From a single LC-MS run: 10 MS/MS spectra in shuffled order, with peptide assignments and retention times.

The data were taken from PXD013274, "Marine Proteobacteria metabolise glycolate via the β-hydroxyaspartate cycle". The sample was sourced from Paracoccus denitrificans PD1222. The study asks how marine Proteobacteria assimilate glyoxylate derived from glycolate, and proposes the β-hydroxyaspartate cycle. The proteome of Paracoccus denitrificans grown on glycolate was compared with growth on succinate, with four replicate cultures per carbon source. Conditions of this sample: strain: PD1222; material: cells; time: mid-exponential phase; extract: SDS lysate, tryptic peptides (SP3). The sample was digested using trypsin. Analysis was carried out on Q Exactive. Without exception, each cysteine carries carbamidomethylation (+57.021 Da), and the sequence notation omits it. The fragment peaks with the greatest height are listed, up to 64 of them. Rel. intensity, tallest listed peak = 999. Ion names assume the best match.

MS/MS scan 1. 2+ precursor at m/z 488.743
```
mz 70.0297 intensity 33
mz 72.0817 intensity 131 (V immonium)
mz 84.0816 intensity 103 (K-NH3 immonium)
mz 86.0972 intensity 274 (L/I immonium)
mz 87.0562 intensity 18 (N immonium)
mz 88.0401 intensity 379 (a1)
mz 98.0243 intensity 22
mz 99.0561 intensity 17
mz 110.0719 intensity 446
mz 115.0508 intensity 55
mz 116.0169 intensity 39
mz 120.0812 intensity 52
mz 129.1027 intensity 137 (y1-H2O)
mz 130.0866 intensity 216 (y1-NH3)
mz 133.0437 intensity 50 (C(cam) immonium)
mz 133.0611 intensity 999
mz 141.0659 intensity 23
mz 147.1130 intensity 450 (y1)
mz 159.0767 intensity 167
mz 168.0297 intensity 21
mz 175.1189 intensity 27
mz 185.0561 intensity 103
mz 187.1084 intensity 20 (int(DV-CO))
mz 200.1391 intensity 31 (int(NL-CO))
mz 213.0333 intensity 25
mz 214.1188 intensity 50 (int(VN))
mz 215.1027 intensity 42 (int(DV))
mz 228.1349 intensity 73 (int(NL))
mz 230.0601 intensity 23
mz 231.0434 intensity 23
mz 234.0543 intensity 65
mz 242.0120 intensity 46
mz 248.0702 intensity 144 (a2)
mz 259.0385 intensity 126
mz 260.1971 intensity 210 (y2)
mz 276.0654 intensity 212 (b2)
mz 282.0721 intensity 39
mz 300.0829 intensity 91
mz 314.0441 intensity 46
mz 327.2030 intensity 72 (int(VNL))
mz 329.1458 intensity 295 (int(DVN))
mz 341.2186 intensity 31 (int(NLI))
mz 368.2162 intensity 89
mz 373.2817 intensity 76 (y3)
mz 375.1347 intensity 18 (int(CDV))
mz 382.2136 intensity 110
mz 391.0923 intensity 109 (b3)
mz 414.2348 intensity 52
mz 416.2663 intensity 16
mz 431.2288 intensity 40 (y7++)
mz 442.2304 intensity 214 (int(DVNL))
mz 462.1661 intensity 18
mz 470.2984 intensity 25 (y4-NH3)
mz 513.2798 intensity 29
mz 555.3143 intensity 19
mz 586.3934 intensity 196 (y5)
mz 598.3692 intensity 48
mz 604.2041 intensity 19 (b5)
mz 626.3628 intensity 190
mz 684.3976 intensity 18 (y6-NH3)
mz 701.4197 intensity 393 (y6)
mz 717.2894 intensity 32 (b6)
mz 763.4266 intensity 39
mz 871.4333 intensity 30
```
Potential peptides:
#1 DCDVNLIK (99%)
tR = 37.6 min

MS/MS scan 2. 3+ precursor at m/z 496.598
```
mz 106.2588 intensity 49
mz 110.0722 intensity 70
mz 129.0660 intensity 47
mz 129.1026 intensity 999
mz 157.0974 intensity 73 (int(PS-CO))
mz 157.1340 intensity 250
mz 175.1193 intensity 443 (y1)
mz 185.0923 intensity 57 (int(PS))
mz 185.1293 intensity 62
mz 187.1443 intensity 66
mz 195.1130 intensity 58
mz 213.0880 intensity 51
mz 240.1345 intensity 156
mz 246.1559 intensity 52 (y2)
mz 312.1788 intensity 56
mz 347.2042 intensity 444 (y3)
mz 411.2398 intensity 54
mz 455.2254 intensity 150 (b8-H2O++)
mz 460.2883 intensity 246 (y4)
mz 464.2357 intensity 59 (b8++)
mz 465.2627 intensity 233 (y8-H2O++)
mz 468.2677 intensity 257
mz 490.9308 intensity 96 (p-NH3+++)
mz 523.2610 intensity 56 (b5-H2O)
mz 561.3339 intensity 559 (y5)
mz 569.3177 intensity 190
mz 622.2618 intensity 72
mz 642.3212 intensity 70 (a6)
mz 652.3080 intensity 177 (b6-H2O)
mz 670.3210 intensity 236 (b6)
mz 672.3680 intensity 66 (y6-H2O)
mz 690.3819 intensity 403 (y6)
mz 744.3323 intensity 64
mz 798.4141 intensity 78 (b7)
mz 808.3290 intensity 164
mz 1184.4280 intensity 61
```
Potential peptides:
#1 EARPSEKETLTAR (99%)
tR = 11.7 min

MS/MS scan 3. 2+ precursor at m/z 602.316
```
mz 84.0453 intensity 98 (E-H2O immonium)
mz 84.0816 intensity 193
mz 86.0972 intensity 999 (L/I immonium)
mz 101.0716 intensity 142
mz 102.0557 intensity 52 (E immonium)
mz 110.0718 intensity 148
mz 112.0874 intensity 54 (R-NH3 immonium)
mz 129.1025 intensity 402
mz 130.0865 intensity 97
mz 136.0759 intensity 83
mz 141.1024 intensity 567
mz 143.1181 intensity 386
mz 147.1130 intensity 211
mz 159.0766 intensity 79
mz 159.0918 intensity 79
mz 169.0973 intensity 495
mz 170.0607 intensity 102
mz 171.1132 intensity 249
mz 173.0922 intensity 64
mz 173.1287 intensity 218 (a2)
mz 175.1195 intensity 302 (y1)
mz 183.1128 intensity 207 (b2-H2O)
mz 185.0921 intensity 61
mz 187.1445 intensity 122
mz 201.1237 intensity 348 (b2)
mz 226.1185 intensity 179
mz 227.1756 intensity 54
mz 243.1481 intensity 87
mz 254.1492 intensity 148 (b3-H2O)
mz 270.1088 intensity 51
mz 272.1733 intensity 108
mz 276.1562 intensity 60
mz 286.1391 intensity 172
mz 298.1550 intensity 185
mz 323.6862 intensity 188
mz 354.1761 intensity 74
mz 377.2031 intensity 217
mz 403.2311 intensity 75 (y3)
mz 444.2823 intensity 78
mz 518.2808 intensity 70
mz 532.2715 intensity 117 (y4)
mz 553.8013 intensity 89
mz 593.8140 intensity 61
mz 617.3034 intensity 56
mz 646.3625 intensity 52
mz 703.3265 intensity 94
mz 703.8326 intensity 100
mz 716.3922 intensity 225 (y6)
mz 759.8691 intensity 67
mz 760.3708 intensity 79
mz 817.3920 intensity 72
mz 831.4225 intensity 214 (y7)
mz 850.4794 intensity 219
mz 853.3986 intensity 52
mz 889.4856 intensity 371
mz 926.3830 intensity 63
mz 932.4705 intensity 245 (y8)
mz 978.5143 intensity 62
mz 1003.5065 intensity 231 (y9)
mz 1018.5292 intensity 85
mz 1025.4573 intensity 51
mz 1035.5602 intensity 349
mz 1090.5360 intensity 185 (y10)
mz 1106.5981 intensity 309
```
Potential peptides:
#1 LSATDIAEVER (99%)
tR = 49.6 min

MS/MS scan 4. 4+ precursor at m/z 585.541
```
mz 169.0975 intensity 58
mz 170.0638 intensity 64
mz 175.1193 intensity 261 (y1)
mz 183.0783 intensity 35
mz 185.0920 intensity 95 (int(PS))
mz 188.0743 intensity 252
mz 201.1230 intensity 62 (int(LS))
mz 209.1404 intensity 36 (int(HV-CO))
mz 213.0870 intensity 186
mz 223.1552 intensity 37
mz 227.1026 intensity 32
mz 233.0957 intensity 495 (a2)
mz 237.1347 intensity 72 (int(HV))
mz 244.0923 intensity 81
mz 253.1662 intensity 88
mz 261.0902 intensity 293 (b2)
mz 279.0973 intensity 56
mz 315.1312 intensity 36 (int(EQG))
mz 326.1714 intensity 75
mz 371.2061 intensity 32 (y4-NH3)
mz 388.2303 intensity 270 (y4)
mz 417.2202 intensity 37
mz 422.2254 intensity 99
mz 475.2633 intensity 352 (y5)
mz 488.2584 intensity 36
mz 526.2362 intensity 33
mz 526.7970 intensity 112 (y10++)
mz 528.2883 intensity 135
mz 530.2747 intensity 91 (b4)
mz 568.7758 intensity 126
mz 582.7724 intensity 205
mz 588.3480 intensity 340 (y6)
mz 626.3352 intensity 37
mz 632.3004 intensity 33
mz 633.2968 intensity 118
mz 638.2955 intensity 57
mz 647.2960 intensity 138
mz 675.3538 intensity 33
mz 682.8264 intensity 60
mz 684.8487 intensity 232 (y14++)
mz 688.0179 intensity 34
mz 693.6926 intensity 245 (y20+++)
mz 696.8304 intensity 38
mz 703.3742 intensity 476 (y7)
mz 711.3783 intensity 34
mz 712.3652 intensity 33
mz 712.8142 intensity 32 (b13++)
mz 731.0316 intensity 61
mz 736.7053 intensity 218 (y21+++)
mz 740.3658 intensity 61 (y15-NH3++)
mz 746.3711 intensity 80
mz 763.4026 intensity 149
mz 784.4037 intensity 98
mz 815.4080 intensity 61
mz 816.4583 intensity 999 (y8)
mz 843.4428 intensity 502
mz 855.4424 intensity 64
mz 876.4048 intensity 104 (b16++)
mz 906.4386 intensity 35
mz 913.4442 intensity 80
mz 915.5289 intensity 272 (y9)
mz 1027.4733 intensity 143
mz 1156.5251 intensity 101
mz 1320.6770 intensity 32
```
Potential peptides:
#1 MELRPSEQGSGDHVLDLSGGVR (99%)
Likely co-fragmented peptide: DPLPAFPQQR/2 at m/z 584.81, with 213.0870: b2; 326.1714: b3; 528.2883: y4; 675.3538: y5; 843.4428: y7
tR = 54.6 min

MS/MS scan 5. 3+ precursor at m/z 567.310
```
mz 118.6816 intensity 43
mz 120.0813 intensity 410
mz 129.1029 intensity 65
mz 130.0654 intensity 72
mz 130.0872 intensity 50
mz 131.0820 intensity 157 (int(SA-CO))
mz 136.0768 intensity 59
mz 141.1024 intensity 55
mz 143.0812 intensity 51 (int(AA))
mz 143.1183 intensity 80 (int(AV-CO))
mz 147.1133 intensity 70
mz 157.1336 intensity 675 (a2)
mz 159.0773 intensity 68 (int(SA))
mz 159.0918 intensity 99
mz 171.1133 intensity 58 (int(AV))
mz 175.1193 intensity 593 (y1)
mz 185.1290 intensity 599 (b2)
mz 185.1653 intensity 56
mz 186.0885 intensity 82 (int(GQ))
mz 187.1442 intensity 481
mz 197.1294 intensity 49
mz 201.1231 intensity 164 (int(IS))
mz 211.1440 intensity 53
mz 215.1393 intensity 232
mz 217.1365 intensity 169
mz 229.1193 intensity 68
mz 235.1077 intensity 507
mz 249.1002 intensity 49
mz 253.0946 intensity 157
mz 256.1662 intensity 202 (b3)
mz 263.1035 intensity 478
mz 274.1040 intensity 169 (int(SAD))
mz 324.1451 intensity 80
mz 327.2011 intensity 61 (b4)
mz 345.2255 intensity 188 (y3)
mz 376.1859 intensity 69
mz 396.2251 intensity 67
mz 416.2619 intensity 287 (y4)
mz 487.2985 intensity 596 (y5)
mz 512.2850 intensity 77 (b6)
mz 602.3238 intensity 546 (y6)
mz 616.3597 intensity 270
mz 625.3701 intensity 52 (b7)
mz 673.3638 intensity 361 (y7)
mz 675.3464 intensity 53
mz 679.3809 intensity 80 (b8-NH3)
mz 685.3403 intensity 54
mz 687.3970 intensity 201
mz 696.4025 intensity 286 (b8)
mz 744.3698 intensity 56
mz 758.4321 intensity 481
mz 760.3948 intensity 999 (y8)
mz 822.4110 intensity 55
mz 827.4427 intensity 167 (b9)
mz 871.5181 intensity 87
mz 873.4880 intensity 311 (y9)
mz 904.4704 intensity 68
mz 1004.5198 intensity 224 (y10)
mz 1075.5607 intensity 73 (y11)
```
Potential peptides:
#1 ALAAGQLAMISADAAAVR (99%)
tR = 88.2 min

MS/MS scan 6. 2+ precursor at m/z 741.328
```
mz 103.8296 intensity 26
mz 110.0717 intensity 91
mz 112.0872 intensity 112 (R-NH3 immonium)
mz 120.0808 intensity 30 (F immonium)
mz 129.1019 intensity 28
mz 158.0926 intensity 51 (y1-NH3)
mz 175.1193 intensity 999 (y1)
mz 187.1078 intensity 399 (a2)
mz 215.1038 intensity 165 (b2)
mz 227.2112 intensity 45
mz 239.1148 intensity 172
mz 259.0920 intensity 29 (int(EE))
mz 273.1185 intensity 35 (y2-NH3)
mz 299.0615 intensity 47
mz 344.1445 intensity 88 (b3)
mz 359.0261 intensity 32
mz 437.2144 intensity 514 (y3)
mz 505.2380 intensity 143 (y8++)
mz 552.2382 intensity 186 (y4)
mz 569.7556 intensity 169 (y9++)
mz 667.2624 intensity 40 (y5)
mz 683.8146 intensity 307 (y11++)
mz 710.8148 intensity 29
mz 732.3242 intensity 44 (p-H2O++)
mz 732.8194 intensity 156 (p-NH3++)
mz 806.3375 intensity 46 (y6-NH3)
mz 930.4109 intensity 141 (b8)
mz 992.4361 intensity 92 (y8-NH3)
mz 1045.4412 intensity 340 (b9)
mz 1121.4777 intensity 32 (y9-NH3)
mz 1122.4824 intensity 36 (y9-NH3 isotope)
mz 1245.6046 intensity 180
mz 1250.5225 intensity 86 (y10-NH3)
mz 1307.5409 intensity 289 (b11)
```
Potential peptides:
#1 DVEESVRDDFDR (99%)
tR = 45.4 min

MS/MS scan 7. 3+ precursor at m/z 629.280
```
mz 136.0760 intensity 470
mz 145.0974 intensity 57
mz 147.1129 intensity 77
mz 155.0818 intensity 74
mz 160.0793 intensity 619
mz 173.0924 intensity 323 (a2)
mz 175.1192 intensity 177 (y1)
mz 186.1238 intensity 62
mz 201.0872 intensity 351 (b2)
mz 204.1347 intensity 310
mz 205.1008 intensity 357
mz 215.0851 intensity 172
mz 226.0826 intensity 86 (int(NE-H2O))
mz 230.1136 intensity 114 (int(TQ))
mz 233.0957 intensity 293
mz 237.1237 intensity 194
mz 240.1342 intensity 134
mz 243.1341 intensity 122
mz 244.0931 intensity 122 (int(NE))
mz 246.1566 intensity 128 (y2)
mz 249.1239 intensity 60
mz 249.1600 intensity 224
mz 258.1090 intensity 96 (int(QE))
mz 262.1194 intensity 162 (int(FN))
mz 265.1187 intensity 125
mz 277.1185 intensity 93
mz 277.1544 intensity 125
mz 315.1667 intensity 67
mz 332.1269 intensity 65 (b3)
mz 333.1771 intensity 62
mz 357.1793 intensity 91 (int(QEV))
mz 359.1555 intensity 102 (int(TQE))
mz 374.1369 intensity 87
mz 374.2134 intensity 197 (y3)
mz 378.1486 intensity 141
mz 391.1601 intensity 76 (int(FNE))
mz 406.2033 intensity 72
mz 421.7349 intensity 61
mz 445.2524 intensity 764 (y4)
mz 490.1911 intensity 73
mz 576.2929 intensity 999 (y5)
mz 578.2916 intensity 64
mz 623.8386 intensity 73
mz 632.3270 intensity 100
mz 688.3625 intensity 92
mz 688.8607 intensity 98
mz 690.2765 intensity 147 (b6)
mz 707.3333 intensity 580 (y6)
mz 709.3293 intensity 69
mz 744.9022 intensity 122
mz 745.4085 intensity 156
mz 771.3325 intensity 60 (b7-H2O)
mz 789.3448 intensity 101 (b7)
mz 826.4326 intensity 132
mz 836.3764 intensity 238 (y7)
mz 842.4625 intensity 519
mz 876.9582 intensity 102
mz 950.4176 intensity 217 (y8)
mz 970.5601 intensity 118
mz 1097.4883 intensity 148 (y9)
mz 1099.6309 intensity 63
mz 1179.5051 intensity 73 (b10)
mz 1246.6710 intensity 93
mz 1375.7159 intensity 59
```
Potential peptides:
#1 AEMTQEVFNEMMAQAR (99%)
Likely co-fragmented peptide: MTYLEFEKPLADLEGK/3 at m/z 628.65, with 147.1129: y1; 204.1347: y2; 233.0957: b2; 333.1771: y3; 632.3270: y6; 745.4085: y7; 842.4625: y8; 970.5601: y9; 1246.6710: y11; 1375.7159: y12
tR = 92.6 min

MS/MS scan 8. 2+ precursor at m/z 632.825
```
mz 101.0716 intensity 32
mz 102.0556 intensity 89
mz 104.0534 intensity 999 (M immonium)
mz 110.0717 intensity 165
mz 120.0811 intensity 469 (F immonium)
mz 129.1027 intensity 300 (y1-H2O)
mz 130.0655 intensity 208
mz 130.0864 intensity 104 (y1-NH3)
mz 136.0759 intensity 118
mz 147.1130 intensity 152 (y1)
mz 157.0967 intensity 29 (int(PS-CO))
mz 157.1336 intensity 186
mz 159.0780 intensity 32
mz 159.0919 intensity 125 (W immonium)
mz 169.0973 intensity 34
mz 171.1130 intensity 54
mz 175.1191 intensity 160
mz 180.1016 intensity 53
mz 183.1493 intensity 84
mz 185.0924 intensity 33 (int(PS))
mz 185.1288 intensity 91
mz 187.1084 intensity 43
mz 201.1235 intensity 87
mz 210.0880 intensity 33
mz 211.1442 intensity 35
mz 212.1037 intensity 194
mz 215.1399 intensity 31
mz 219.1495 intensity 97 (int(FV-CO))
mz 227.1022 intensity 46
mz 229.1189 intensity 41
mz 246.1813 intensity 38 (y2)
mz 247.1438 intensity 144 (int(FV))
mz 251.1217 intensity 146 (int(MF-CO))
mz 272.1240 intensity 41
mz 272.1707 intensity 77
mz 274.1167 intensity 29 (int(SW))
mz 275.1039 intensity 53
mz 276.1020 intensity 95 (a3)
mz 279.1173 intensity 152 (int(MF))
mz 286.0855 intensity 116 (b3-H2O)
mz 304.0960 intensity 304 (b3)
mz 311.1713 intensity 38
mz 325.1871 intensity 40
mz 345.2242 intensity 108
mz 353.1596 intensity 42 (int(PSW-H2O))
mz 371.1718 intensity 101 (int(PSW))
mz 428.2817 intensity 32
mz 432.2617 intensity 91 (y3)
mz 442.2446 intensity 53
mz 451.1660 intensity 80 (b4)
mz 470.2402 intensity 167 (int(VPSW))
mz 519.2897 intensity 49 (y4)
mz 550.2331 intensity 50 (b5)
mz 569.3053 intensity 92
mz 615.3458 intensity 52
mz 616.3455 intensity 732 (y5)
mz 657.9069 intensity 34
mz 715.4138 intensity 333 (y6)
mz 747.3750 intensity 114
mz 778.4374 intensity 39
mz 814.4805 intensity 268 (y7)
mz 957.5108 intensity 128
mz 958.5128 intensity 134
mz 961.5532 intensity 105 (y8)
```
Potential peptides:
#1 GDMFVVPSWVK (99%)
tR = 98.4 min

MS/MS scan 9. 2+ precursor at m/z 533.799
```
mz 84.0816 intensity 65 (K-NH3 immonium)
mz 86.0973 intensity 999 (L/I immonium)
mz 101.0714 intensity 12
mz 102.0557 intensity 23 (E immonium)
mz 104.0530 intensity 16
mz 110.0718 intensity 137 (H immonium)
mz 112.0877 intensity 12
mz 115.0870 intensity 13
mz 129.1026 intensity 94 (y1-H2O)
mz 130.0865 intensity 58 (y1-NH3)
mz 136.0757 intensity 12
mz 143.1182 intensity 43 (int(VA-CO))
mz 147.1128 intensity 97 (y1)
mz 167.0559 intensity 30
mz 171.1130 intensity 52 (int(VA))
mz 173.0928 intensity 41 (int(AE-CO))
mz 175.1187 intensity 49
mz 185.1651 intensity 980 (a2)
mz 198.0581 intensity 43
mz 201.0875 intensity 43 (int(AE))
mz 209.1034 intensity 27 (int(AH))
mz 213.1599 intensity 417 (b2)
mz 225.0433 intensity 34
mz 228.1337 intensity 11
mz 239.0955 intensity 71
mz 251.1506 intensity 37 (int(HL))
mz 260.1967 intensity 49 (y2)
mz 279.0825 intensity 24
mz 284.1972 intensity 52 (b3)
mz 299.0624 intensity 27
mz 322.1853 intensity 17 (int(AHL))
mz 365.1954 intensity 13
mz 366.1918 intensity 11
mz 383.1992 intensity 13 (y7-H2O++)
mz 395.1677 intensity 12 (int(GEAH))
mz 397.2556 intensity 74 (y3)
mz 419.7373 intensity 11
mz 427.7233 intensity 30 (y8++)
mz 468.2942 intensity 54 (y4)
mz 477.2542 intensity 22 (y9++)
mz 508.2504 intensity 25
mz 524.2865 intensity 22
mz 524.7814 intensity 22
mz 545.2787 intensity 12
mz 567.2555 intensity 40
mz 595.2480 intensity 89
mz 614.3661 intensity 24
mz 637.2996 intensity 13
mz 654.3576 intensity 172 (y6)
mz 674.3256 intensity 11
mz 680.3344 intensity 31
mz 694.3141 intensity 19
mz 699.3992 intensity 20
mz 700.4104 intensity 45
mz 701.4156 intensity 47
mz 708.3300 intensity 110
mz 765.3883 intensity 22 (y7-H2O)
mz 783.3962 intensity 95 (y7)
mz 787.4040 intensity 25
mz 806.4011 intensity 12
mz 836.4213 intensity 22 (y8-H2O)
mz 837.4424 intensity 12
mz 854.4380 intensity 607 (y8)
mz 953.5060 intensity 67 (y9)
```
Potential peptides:
#1 IVAEGEAHLK (99%)
tR = 18.2 min

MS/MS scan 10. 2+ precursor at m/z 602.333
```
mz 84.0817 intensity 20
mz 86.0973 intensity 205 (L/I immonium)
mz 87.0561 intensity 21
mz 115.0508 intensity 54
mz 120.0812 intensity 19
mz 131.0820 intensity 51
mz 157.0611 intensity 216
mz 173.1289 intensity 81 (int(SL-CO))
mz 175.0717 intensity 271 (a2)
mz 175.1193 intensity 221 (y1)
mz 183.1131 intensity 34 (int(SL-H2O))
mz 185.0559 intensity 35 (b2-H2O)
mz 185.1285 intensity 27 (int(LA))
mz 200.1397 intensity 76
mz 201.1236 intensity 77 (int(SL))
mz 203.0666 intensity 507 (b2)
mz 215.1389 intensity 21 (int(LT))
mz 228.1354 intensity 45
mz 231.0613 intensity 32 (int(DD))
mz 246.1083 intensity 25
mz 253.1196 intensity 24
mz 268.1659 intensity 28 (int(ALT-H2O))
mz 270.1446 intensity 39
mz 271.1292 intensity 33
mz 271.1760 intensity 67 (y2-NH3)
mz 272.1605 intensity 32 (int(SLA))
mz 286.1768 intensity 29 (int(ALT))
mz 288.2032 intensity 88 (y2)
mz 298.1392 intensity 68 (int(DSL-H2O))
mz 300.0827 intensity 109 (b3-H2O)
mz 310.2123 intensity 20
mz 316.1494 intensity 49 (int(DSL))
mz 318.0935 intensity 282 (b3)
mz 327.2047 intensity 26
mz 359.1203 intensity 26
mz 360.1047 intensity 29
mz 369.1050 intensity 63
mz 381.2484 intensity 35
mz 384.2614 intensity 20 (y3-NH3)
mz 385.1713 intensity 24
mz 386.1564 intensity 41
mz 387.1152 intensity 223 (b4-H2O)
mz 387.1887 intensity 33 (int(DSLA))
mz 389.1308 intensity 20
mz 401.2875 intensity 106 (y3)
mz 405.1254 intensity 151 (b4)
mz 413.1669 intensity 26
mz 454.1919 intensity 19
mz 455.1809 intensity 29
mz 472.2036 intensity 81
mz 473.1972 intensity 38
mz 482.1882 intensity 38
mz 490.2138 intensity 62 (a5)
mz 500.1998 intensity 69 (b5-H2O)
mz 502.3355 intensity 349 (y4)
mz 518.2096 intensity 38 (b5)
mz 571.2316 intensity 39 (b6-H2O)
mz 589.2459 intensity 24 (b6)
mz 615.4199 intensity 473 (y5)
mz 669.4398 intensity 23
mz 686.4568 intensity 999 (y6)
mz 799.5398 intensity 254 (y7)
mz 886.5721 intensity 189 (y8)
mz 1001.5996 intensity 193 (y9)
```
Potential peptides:
#1 SDDSLALTILR (99%)
tR = 86.0 min